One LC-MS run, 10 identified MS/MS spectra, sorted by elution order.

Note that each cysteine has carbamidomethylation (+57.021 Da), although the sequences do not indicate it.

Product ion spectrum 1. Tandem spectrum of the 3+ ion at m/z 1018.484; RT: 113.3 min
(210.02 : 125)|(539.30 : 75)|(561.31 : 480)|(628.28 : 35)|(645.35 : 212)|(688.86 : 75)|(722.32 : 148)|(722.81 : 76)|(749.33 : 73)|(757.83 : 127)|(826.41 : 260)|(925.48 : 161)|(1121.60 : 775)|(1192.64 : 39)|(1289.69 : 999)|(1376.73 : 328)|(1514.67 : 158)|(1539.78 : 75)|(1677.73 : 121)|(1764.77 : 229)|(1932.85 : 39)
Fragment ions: 1289.69: y_12, 1121.60: y_10, 561.31: y_10(2+), 1376.73: y_13, 826.41: y_7, 1764.77: b_18, 645.35: y_12(2+), 925.48: y_8, 1514.67: b_16, 722.32: b_15(2+), 757.83: b_16(2+), 1677.73: b_17, 539.30: y_4, 1539.78: y_14, 688.86: y_13(2+), 749.33: b_16-17(2+), 1932.85: b_20, 1192.64: y_11, 628.28: b_13(2+)
Leading candidate: RVGDQDTGPNTGGMGAYSPAPVVTADVHQR (0.90)
Modified residues: none
Molecular formula: C127H201N41O45S
Intensity explained: 96%
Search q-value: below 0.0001
Order not shown by the fragments: R1-G13, M14-G15, P21-V22, T24-D26, V27-R30

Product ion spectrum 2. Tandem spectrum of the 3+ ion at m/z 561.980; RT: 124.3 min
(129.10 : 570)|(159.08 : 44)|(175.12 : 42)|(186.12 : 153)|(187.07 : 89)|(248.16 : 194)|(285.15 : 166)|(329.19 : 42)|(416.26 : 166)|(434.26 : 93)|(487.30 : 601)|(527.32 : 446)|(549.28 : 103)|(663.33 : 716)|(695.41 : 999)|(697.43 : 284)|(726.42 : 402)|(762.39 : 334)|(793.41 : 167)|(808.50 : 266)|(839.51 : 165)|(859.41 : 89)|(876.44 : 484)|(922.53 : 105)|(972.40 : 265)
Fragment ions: 695.41: b_7, 663.33: y_6, 129.10: y_1-18, 876.44: y_8, 527.32: b_5, 762.39: y_7, 808.50: b_8, 248.16: y_2, 922.53: b_9, 549.28: y_5, 434.26: y_4, 187.07: b_2, 859.41: y_8-17, 159.08: a_2
Leading candidate: GELKVPAINVNDSVTK (0.99)
Modified residues: none
Molecular formula: C73H126N20O25
Intensity explained: 65%
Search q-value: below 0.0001
Order not shown by the fragments: G1-E2, L3-V5, P6-A7, S13-V14, T15-K16

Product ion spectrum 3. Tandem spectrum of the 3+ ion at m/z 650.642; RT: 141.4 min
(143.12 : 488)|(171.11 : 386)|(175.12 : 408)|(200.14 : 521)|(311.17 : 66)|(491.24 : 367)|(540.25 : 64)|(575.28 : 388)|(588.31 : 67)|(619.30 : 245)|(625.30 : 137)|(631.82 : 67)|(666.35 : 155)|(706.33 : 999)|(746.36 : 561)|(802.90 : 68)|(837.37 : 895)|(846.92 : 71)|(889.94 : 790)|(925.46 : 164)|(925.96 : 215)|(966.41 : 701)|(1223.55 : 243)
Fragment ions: 706.33: y_6, 837.37: y_7, 966.41: y_8, 143.12: int. VA-28, 175.12: y_1, 171.11: int. VA, 491.24: y_4, 619.30: y_5, 1223.55: y_11, 540.25: y_9(2+)
Leading candidate: ASNAGGVAVSGLEMSQNAMR (0.90)
Modified residues: none
Molecular formula: C77H132N26O29S2
Intensity explained: 59%
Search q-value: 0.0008
Order not shown by the fragments: A1-V9, S10-G11, N17-M19

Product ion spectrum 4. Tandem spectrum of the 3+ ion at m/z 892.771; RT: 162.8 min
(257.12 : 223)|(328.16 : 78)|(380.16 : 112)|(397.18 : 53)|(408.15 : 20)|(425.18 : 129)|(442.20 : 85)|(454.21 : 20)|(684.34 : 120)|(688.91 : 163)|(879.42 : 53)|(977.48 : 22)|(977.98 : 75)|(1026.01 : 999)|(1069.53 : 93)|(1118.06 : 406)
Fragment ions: 1026.01: y_19(2+), 1118.06: y_21(2+), 257.12: b_3, 425.18: b_5-17, 1069.53: y_20(2+), 442.20: b_5, 328.16: b_4, 879.42: y_16(2+), 977.48: y_18(2+), 454.21: y_3
Leading candidate: AGQANPSPPVGPALGQHGVNIMEFCK (0.90)
Modified residues: only the fixed ones
Molecular formula: C116H182N34O35S2
Intensity explained: 80%
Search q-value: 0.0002
Order not shown by the fragments: A1-Q3, P9-V10, G11-E23, F24-K26

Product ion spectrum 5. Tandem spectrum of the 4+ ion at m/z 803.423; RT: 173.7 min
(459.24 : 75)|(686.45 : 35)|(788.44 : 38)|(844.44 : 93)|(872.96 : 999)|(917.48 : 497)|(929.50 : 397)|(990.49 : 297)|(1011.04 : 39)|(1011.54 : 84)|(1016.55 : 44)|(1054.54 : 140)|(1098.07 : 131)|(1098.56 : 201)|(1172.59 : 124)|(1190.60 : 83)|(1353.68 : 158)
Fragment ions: 872.96: y_16(2+), 917.48: b_8, 929.50: y_17(2+), 1098.56: y_20(2+)+i, 1353.68: b_12, 1054.54: y_19(2+), 1098.07: y_20(2+), 1172.59: b_11-18, 844.44: y_15(2+), 1011.54: y_18(2+)+i, 1190.60: b_11, 459.24: b_8(2+), 1016.55: b_9, 1011.04: y_18(2+), 788.44: b_7, 686.45: y_6
Leading candidate: VRLTNGFEVSSYIGGEGHNLQEHSVVLIR (0.90)
Modified residues: none
Molecular formula: C141H224N42O44
Intensity explained: 91%
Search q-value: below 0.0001
Order not shown by the fragments: V1-F7, G15-H23, S24-R29

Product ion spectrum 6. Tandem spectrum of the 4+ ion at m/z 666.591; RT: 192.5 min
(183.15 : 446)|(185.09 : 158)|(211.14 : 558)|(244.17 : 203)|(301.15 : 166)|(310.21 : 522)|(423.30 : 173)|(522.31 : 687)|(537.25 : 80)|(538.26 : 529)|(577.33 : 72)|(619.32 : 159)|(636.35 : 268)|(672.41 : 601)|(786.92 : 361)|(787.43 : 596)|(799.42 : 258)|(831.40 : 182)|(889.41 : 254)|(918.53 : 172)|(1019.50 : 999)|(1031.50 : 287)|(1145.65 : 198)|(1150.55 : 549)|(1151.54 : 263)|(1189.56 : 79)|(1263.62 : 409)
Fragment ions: 1019.50: y_8, 522.31: y_4, 787.43: y_13(2+)+i, 211.14: int. PI, 1150.55: y_9, 310.21: int. PIV, 183.15: int. PI-28, 1263.62: y_10, 786.92: y_13(2+), 636.35: y_5, 799.42: y_6, 889.41: b_7, 423.30: int. PIVL, 619.32: y_5-17, 537.25: b_9-18(2+)
Leading candidate: EFRVDNQTTPIVLMGYYNPIHR (0.90)
Modified residues: none
Molecular formula: C120H183N33O34S
Intensity explained: 68%
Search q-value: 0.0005
Order not shown by the fragments: E1-Q7, P10-V12, G15-Y16, P19-R22

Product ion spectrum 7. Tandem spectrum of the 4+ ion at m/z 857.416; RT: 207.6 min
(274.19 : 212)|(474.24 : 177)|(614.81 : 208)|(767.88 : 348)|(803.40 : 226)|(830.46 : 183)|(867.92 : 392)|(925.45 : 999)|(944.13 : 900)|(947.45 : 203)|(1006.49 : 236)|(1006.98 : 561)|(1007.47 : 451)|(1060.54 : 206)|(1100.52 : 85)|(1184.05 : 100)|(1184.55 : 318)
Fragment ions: 925.45: y_16(2+), 944.13: y_24(3+), 1006.98: y_17(2+), 867.92: y_15(2+), 767.88: y_13(2+), 803.40: y_14(2+), 274.19: y_2, 614.81: b_10(2+), 1060.54: b_8, 947.45: b_7, 474.24: b_7(2+), 1184.05: y_20(2+)
Leading candidate: [-17.0265]-QLWWGHRIPAWYDEAGQVYVGRNEEEVR (0.90)
Modified residues: cyclisation to pyroglutamate on the N-terminus
Molecular formula: C157H220N44O44
Intensity explained: 78%
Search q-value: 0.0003
Order not shown by the fragments: Q1-W4, G5-R7, P9-A10, G16-E26, V27-R28

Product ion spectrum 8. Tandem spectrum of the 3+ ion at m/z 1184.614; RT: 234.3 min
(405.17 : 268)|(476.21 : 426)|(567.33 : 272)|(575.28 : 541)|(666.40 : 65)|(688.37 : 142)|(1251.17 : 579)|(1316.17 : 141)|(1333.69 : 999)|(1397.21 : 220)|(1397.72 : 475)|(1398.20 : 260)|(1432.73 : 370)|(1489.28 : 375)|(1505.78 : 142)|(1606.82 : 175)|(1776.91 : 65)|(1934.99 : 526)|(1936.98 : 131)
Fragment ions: 1333.69: y_12, 1251.17: y_24(2+), 575.28: b_6, 1934.99: y_19, 476.21: b_5, 1489.28: y_28(2+), 1432.73: y_27(2+), 567.33: y_5, 405.17: b_4, 1397.21: y_26(2+), 1606.82: y_15, 688.37: b_7, 1505.78: y_14, 666.40: y_6, 1776.91: y_17
Leading candidate: AFADAVIAYEPVWAIGTGLTATPQQAQDVHAAIR (0.90)
Modified residues: none
Molecular formula: C161H247N43O48
Intensity explained: 84%
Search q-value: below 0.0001
Order not shown by the fragments: A1-D4, Y9-E10, P11-I15, G16-T17, G18-L19, A21-T22, P23-D28, H30-R34

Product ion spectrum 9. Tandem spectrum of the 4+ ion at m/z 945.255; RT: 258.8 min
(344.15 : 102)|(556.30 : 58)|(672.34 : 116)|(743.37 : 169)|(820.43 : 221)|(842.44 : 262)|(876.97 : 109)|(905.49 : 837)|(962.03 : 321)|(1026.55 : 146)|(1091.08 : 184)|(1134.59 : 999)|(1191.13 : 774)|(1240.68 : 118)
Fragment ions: 1134.59: y_21(2+), 905.49: y_17(2+), 1191.13: y_22(2+), 962.03: y_18(2+), 842.44: b_8, 820.43: y_15(2+), 1091.08: y_20(2+), 743.37: b_7, 1026.55: y_19(2+), 1240.68: y_23(2+), 672.34: b_6, 876.97: y_16(2+), 344.15: int. TGGQ
Leading candidate: AMLQDIAVLTGGQVISEEIGLSLETATLEHLGNAKR (0.90)
Modified residues: none
Molecular formula: C163H277N45O55S
Intensity explained: 99%
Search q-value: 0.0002
Order not shown by the fragments: A1-I6, L9-Q13, S22-R36

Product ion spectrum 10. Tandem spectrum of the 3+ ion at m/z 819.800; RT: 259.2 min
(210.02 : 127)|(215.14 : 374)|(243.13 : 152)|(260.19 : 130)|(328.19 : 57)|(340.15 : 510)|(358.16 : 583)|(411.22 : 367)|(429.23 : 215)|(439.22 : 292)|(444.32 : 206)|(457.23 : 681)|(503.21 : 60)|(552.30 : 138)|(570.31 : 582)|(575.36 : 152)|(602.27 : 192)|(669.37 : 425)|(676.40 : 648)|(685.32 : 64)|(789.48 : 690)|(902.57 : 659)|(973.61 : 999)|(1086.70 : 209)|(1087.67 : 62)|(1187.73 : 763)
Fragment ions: 973.61: y_9, 1187.73: y_11, 789.48: y_7, 457.23: b_4, 902.57: y_8, 676.40: y_6, 358.16: b_3, 570.31: b_5, 340.15: b_3-18, 669.37: b_6, 215.14: a_2, 439.22: b_4-18, 429.23: a_4, 1086.70: y_10, 444.32: y_4, 243.13: b_2, 575.36: y_5, 552.30: b_5-18, 260.19: y_2, 328.19: int. LDV
Leading candidate: ELDVIVSTGEQVTIALLTMALIK (0.99)
Modified residues: none
Molecular formula: C110H193N25O35S
Intensity explained: 91%
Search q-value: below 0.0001
Order not shown by the fragments: E1-L2, S7-V12, A20-L21, I22-K23

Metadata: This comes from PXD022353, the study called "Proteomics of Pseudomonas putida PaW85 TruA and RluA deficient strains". Organism of origin: Pseudomonas putida KT2440. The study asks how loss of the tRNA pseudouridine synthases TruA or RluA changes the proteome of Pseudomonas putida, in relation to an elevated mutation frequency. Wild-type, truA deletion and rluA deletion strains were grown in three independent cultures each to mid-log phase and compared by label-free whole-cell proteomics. Proteins were digested with trypsin. The measurements were made on LTQ Orbitrap XL.